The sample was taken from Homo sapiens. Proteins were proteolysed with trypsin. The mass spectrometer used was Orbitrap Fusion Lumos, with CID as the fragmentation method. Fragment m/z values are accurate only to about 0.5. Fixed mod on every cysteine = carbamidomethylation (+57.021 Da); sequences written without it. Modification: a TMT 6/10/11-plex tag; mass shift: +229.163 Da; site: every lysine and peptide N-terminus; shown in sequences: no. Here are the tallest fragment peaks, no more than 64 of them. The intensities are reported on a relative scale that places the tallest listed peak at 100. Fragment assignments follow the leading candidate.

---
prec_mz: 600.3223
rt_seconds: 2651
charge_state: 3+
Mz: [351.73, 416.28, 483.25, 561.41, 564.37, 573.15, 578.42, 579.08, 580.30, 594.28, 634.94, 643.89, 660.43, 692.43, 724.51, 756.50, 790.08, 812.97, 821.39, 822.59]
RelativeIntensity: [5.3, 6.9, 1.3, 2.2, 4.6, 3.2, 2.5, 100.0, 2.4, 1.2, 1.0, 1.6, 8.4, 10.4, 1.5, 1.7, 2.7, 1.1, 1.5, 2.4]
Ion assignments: y3 +QLR at 416.28 | b2++ +KD at 351.73 | b6++ at 561.41 | b8++ +M(ox)N(deam) at 692.43
Call: KDSGFQM(ox)N(deam)QLR 85%
Modifications: oxidation on M7 and deamidation on N8
Error: +0.1 ppm
Taxon: Homo sapiens
Neutral mass: 1797.945 Da
Residues whose order the peaks leave open: K1-D2, S3-Q6, M7-N8, Q9-R11